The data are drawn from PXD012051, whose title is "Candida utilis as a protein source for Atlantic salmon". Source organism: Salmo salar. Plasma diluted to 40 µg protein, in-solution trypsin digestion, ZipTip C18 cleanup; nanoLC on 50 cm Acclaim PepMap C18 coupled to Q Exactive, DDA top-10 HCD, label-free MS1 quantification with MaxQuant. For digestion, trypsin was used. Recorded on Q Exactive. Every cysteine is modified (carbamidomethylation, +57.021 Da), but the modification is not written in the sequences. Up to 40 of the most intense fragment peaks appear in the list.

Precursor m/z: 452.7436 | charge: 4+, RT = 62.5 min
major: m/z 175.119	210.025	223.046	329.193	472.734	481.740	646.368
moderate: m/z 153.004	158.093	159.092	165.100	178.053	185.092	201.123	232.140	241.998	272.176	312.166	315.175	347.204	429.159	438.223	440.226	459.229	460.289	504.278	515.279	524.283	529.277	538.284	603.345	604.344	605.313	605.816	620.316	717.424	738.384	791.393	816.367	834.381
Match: KLGFYEHSLYLQPGR
Probability: 98%
Mods: none | Chemical formula: C85H126N22O22 | Calculated monoisotopic mass: 1806.9417 Da | Precursor mass error: +2.0 ppm | Intensity explained: 45% | Bonds covered: 7 of 14 | Source protein: Inter-alpha-trypsin inhibitor heavy chain H2 (LOC106609267, A0A1S3SG78) | Protein positions: 181-195 | Observed mass: 1806.945 Da
Ions assigned:
158.093: y1-NH3
165.100: y3²⁺
175.119: y1
201.123: SL internal
232.140: y2
312.166: y3-NH3
329.193: y3
438.223: b7²⁺
440.226: y4-NH3
472.734: b8-H2O²⁺
481.740: b8²⁺
529.277: b9-H2O²⁺
538.284: b9²⁺
738.384: b6